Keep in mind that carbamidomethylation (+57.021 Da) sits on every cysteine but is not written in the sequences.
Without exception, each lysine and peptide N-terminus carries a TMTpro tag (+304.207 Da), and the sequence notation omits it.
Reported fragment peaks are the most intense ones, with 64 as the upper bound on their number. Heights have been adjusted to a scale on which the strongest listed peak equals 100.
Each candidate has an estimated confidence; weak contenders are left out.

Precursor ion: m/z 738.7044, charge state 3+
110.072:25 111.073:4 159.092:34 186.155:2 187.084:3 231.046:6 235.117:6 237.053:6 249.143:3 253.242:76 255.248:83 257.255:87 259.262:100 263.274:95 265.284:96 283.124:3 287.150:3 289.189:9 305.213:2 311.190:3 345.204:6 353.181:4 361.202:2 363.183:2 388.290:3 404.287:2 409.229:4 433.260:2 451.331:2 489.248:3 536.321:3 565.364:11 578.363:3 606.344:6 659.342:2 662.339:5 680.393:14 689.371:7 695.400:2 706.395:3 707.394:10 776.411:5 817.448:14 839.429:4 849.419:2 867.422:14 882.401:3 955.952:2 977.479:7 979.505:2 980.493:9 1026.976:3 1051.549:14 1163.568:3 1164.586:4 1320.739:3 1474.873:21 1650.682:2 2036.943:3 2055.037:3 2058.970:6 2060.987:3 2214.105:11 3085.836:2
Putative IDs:
- ETATCLAWCHDNK, 99%
Modified residues: only the fixed ones | Calculated monoisotopic mass: 2213.0855 Da | Precursor mass error: +2.7 ppm | Bond coverage: 10 of 12 | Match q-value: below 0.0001
Peaks accounted for:
110.072  Imm-H
159.092  Imm-W
305.213  tag ion
409.229  y4^2
489.248  y5^2
565.364  y2
606.344  b3
680.393  y3
689.371  b4-H2O
707.394  b4
817.448  y4
839.429  a5
849.419  b5-H2O
867.422  b5
882.401  b12^2
977.479  y5
980.493  b6
1051.549  b7
1163.568  y6
2214.105  prec

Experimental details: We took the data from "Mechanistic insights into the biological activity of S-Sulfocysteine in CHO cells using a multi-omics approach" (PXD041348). Sample origin: Cricetulus griseus. Sample conditions: run type: fraction series; strain: CHO-K1 GS; material: cells; extract: tryptic peptides, high pH reversed-phase fraction; fraction: fraction 3. enzyme=trypsin. Source instrument: timsTOF Pro.